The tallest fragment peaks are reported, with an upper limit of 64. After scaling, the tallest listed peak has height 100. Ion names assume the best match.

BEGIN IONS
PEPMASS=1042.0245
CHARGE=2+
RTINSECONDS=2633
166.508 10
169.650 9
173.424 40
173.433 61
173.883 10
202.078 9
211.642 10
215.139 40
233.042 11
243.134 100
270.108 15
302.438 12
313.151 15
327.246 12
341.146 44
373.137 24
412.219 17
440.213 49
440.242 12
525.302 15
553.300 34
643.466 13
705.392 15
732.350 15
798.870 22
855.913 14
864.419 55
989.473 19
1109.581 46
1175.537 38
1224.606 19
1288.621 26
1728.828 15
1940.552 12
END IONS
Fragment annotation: 989.473 [y9] | 1175.537 [y11 +AD] | 1288.621 [y12 +I] | 864.419 [y17^2+] | 243.134 [b2 +LE] | 855.913 [y17-NH3^2+] | 215.139 [a2] | 270.108 [PDG internal] | 341.146 [PDGA internal] | 373.137 [N[+0.9840]GAE internal] | 440.213 [PDGAV internal] | 553.300 [PDGAVI internal]
Call: LEIPDGAVIADKEIN[+0.9840]GAEDL (confidence 0.80)
Measured neutral mass: 2082.034 Da

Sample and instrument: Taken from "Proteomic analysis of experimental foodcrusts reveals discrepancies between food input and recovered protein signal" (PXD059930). Digestion protease: trypsin. Acquisition details: instrument Orbitrap Fusion, fragmentation HCD.